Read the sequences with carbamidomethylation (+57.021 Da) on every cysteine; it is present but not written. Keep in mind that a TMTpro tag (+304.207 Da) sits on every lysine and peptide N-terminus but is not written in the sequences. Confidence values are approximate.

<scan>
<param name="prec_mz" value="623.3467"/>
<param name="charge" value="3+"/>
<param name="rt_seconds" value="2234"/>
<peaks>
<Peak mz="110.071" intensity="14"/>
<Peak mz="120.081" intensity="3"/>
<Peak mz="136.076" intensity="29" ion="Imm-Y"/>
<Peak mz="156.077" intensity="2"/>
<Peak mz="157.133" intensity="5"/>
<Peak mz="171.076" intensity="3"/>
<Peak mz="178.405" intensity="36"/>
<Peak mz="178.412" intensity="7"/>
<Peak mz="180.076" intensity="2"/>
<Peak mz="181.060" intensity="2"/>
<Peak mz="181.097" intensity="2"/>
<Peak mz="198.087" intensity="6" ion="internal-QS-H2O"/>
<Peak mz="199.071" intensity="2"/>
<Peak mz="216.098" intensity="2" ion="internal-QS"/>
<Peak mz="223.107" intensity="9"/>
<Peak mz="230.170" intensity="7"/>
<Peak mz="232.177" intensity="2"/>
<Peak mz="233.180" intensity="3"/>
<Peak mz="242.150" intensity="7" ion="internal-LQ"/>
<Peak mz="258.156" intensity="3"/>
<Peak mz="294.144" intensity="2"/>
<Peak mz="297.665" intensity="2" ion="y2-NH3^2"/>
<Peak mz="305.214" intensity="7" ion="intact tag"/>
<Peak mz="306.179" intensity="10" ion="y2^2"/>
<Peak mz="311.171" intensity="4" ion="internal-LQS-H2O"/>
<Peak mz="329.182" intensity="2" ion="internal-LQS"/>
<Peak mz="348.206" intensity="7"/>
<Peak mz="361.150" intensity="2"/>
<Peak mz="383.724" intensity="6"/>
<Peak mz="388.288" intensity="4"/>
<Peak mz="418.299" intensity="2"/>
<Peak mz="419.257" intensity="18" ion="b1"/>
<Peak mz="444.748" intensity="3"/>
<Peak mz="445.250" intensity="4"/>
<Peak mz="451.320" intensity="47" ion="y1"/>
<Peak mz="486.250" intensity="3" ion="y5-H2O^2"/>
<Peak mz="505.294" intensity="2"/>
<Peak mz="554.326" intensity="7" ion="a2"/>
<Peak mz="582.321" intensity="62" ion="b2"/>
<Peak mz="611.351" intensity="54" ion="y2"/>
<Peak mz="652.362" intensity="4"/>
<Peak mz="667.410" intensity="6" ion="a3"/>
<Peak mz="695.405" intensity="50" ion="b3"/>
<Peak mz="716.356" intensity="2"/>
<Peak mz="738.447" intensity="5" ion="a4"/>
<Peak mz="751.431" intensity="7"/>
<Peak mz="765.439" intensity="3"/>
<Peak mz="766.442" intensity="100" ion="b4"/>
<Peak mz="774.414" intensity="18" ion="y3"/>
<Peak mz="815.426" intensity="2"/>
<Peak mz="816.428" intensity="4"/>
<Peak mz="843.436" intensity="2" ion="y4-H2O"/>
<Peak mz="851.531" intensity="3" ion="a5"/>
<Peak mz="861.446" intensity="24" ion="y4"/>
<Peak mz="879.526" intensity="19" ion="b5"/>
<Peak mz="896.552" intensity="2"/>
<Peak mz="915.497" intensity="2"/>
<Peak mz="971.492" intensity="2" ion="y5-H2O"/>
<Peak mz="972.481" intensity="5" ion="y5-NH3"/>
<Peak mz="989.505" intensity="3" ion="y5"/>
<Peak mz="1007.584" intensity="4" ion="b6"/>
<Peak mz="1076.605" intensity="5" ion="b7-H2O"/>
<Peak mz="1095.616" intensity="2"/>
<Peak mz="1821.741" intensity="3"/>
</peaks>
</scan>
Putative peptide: NYLALQSYCK
Chance of being right: 99%
Modified residues: only the fixed ones | Molecular formula: C72[13C]14H136N16[15N]4O23S | Theoretical neutral mass: 1867.0159 Da | Explained intensity: 76% | Bonds covered: 9 of 9 | Protein: PHD finger protein 14 (PHF14, O94880) | Protein positions: 510-519 | Organism: Homo sapiens | Neutral mass: 1867.018 Da | Order taken from the database: none

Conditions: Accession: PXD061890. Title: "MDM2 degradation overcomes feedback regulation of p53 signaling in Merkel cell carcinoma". The sample originates from Homo sapiens. Digestion: trypsin. Fragmentation: HCD; instrument: Orbitrap Fusion Lumos.